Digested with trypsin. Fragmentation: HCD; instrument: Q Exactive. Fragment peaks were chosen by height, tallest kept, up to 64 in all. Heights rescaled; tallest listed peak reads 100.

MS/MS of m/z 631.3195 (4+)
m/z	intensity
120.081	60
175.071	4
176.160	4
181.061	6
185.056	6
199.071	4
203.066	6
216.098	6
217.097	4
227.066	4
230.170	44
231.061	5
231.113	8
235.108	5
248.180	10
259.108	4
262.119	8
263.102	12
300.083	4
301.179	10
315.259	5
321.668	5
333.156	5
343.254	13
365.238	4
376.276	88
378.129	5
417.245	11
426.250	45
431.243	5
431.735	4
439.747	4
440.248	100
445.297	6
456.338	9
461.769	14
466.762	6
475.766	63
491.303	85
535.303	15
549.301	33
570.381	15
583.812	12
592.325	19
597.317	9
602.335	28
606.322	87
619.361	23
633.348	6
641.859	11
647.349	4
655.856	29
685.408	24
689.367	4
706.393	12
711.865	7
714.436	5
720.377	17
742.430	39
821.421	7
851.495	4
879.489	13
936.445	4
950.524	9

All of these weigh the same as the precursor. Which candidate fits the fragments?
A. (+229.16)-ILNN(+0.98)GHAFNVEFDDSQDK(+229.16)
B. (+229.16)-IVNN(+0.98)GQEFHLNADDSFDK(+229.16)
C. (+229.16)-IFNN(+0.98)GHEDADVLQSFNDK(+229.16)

Select A ((+229.16)-ILNN(+0.98)GHAFNVEFDDSQDK(+229.16)).

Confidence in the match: 99%
Explained peaks: 120.081 F immonium, 175.071 int(DS-CO), 185.056 int(DS-H2O), 203.066 int(DS), 216.098 int(SQ), 230.170 tag ion, 231.061 int(DD), 235.108 int(FD-CO), 262.119 int(FN), 263.102 int(FD), 301.179 y3-H2O++, 315.259 a1+, 333.156 int(AFN), 343.254 b1+, 376.276 y1+, 378.129 int(FDD), 431.243 b6-H2O++, 431.735 b6-NH3++, 440.248 b6++, 456.338 b2+, 466.762 b7-H2O++, 475.766 b7++, 491.303 y2+, 549.301 b8++, 570.381 b3+, 597.317 b9-H2O++, 602.335 y3-NH3+, 606.322 b9++, 619.361 y3+, 647.349 b10-NH3++, 655.856 b10++, 685.408 b4+, 689.367 y4-NH3+, 706.393 y4+, 711.865 b11-NH3++, 714.436 a5+, 720.377 b11++, 742.430 b5+, 821.421 y5+, 851.495 a6+, 879.489 b6+, 936.445 y6+, 950.524 b7+